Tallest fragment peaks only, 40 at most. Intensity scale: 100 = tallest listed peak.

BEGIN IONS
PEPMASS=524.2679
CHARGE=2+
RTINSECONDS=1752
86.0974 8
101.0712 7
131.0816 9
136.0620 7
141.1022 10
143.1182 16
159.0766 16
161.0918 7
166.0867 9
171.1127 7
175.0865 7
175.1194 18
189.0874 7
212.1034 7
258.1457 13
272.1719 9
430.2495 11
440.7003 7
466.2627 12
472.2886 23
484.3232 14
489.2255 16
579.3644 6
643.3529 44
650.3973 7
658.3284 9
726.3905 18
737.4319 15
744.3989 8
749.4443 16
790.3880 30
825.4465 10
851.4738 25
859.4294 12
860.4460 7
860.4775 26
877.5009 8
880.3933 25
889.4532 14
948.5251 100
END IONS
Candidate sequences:
  SAVM[+15.9949]GNPVTR (0.99)
Modified residues: oxidation on M4 | Share of listed intensity explained: 30% | Cleavages seen: 5 of 9 | From protein: SCY1-like protein 2 (SCYL2, Q6P3W7) | Observed mass: 1046.521 Da
Fragment matches:
131.0816 a2
159.0766 b2
175.1194 y1
258.1457 b3
472.2886 y4
643.3529 y6
726.3905 y7-CH4SO
790.3880 y7
889.4532 y8
Probably mixed in: VPNSAIYKR (2+), giving y4 579.3644, y5 650.3973, y6 737.4319, y7 851.4738, y8 948.5251

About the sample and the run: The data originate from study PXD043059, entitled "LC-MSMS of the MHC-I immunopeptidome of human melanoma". In terms of species, the sample is from Homo sapiens. Recorded for this sample: extract: MHC class I immunoprecipitated peptides. The peptides were measured without protease digestion. Instrument | orbitrap.